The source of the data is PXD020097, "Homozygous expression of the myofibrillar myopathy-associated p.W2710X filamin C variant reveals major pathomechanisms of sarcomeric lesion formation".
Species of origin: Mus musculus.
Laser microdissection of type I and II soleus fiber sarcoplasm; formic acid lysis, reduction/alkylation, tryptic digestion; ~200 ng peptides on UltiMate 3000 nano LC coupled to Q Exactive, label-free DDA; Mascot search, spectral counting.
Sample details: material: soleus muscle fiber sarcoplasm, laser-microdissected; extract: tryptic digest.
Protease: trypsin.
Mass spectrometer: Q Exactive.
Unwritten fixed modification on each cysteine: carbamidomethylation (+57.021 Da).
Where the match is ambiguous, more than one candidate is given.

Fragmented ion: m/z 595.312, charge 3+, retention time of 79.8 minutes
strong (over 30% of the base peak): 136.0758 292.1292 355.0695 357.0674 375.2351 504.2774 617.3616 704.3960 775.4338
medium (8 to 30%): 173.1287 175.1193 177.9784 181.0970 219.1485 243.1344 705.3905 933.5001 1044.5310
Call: YQIAFVEGTASLEISR
ID confidence: near certain, 99%
Close rivals: nothing close
PTMs: none; Theoretical neutral mass: 1782.9152 Da; Bonds covered: 8 of 15; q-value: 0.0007; Protein: Titin (Ttn, A2ASS6); Residues: 5047-5062; Species: Mus musculus; Neutral mass: 1782.914 Da; Order not fixed by the main ion series: Y1-Q2, I3-E7, G8-T9, I14-S15
Fragment assignments: 136.0758: Y immonium | 175.1193: y1 | 243.1344: int(LE) | 292.1292: b2 | 375.2351: y3 | 504.2774: y4 | 617.3616: y5 | 704.3960: y6 | 775.4338: y7 | 933.5001: y9 | 1044.5310: y10-H2O